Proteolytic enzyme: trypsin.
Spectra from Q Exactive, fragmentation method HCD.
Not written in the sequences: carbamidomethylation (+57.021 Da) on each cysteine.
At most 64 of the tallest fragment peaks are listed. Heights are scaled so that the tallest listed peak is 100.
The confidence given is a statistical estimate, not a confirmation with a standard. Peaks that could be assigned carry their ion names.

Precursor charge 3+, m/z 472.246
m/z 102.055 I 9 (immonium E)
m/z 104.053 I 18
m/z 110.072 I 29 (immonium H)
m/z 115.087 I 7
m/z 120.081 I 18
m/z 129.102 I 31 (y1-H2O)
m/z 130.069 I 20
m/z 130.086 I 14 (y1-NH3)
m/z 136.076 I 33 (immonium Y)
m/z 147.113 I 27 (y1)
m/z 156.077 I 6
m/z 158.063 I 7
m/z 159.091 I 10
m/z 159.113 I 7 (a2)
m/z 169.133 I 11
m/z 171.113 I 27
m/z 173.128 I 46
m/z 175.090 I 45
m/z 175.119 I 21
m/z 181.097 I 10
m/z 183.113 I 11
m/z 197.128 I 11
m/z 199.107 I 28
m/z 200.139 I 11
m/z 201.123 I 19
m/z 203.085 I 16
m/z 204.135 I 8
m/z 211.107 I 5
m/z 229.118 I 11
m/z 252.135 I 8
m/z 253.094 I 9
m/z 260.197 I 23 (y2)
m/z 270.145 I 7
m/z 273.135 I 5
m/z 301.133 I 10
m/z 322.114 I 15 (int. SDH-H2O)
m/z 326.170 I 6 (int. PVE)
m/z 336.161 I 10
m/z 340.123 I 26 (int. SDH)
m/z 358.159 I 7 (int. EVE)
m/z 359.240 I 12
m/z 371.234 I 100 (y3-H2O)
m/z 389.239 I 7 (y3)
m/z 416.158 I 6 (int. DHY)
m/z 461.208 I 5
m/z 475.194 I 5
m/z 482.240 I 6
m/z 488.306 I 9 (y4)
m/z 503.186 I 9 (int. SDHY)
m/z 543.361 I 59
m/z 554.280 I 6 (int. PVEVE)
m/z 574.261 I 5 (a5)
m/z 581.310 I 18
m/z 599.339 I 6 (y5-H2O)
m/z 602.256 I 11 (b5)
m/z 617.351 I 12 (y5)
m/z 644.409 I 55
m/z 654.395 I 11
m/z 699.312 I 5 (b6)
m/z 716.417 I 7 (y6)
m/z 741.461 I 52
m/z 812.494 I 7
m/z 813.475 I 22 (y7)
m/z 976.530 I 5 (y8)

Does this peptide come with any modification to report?
No, none to report.

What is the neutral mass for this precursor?
The expression (m/z − 1.00728) × 3 evaluates to 1413.716 Da.

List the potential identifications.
{"VSDHYPVEVELK": 0.99}
Another precursor seems to contribute: MAPTALALR (2+, m/z 472.27): y1 175.119, b2 203.085, y3 359.240, y5 543.361, y6 644.409, y7 741.461, y8 812.494